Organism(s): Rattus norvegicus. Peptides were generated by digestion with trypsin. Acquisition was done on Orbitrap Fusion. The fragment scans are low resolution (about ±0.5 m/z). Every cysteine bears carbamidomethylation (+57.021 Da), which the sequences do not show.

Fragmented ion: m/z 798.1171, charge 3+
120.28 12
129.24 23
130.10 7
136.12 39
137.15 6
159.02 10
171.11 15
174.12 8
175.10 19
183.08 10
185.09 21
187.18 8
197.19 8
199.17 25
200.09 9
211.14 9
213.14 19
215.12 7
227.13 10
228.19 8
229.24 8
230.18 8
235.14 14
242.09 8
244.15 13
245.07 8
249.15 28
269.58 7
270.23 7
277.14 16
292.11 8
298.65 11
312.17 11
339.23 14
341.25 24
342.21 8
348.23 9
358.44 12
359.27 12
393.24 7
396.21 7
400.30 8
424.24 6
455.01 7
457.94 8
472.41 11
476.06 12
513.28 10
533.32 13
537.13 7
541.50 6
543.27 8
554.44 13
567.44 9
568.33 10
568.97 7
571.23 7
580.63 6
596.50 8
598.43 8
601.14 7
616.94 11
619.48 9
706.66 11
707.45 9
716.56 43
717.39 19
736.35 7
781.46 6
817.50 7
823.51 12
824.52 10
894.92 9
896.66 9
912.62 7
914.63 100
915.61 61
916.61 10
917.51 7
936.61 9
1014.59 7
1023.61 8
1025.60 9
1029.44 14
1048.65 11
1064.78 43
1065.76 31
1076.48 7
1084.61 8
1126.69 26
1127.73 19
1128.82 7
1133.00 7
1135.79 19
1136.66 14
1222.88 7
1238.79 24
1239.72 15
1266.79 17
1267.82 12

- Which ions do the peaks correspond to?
  175.10 y(1); 359.27 y(3); 472.41 y(4); 619.48 y(5); 716.56 y(6); 817.50 y(7); 914.63 y(8); 457.94 y(8)^2; 1126.69 y(10); 1064.78 b(9); 1135.79 b(10); 568.33 b(10)^2; 1266.79 b(11); 596.50 a(5); 120.28 imm F; 717.39 y(6) iso1; 915.61 y(8) iso1; 1065.76 b(9) iso1; 1127.73 y(10) iso1; 1136.66 b(10) iso1; 1267.82 b(11) iso1

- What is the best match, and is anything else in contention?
  KLLLREPVDAMPDPTPFLLAR 99%

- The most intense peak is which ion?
  Peak m/z 914.63 -> y(8): the last 8 residues (PTPFLLAR), charge 1+.

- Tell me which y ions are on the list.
  y1, y3, y4, y5, y6, y7, y8 and y10.